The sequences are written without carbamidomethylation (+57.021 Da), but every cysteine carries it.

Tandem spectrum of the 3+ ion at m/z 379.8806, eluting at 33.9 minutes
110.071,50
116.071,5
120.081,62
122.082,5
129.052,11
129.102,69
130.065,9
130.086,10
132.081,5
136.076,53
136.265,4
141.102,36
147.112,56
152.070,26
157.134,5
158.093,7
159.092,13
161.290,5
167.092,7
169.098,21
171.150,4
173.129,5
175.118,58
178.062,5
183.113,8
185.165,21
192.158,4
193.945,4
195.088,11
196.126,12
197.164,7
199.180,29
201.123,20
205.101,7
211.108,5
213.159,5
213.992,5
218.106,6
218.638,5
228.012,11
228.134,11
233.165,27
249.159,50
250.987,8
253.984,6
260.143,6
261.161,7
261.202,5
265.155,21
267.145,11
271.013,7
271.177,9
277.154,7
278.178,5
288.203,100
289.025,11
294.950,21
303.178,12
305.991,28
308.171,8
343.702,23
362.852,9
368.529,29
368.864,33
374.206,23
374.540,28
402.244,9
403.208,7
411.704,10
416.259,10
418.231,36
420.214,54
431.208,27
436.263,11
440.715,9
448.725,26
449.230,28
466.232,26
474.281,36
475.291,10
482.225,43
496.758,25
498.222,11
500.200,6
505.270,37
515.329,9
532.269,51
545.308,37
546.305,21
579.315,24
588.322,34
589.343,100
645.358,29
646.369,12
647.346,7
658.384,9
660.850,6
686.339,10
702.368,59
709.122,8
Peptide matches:
* KLGHNNWLR [0.99]
Formula: C51H80N18O12
Mass error: -0.3 ppm
Explained intensity: 33%
From protein: E3 ubiquitin-protein ligase UBR4 (UBR4, Q5T4S7)
Protein's organism: Homo sapiens
Explained peaks:
ion	m/z
imm(H)	110.071
b3-H2O^2	141.102
y1-NH3	158.093
imm(W)	159.092
y1	175.118
b4^2	218.638
b5-NH3^2	267.145
y2-NH3	271.177
y2	288.203
internal-LGH	308.171
precursor-NH3^3	374.206
precursor-NH3^3+i	374.540
y6-NH3^2	411.704
y6^2	420.214
b4	436.263
y7^2	448.725
y7^2+i	449.230
y3	474.281
y8-NH3^2	496.758
y8^2	505.270
y4	588.322
y5	702.368

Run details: Source species: Homo sapiens. Fragmentation = HCD.